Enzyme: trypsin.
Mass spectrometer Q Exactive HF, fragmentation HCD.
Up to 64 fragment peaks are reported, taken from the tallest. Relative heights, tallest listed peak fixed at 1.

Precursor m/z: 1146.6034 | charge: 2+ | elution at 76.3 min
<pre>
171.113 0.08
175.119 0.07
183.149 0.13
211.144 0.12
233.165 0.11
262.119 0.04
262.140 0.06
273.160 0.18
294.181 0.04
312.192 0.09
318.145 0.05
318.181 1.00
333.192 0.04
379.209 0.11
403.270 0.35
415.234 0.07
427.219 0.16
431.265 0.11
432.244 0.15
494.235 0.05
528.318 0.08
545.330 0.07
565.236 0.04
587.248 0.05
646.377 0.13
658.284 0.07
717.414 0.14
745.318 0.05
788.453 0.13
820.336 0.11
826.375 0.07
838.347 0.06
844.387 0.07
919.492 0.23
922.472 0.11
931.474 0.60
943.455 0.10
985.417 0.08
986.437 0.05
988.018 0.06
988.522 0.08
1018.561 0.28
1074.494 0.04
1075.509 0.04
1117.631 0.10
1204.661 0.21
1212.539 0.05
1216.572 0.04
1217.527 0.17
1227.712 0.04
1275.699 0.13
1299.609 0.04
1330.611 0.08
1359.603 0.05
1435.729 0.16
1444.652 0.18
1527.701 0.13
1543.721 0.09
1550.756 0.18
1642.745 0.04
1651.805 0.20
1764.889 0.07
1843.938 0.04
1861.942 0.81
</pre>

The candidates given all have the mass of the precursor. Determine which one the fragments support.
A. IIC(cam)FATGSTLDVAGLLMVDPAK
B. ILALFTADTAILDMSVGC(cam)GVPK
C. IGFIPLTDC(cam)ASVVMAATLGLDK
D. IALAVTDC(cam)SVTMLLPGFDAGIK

IGFIPLTDC(cam)ASVVMAATLGLDK, listed as C.

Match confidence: 99%
Fragment ions:
  262.140 y2 +DK
  432.244 y4 +GL
  545.330 y5 +L
  646.377 y6 +T
  717.414 y7 +A
  788.453 y8 +A
  919.492 y9 +M
  1018.561 y10 +V
  1117.631 y11 +V
  1204.661 y12 +S
  1275.699 y13 +A
  1435.729 y14 +C(cam)
  1550.756 y15 +D
  1651.805 y16 +T
  1764.889 y17 +L
  1861.942 y18 +P
  931.474 y18(2+)
  988.018 y19(2+) +I
  171.113 b2 +IG
  318.181 b3 +F
  431.265 b4 +I
  528.318 b5 +P
  1843.938 y18-18
  922.472 y18-18(2+)
  403.270 a4
  183.149 internal IP-28
  211.144 internal IP
  294.181 internal PLT-18
  312.192 internal PLT
  415.234 internal GFIP
  427.219 internal PLTD
  587.248 internal PLTDC(cam)
  658.284 internal PLTDC(cam)A
  988.522 y19(2+) isotope